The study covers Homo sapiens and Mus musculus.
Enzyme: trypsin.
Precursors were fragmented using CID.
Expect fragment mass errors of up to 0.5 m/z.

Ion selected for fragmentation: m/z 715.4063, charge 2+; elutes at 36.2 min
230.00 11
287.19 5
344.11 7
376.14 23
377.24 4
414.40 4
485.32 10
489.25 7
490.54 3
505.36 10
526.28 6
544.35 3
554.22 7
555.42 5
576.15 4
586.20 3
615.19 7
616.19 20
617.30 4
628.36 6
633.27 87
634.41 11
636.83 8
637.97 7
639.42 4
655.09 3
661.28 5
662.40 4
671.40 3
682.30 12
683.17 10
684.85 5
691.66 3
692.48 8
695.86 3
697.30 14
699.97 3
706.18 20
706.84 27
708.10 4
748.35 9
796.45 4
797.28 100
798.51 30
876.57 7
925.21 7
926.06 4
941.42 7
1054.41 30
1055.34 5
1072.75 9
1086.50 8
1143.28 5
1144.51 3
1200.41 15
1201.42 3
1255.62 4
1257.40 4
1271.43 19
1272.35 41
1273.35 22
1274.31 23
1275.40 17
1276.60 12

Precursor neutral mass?
1428.798 Da [(m/z − 1.00728) × 2].

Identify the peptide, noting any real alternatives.
(+229.16)-GGPLQDQEK(+229.16) (prob. 0.99)

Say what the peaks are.
y1+ +K(+229.16) 376.14
y2+ +E 505.36
y3+ +Q 633.27
y4+ +D 748.35
y7+ +PLQ 1086.50
b1+ +(+229.16)-G 287.19
b2+ +G 344.11
b4+ +PL 554.22
b5+ +Q 682.30
b6+ +D 797.28
b8+ +QE 1054.41
y3-H2O+ 615.19
y3-NH3+ 616.19
a4+ 526.28
precursor-H2O++ 706.18
y1+ isotope 377.24
y3-NH3+ isotope 617.30
y3+ isotope 634.41
b8+ isotope 1055.34

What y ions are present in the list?
y1, y2, y3, y4 and y7.

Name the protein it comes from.
Rho guanine nucleotide exchange factor 28 (Arhgef28, P97433, Mus musculus), residues 1415 to 1423.

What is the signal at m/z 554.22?
m/z 554.22 corresponds to b4+, i.e. the first 4 residues (GGPL), charge 1+.

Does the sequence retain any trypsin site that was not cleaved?
No missed sites.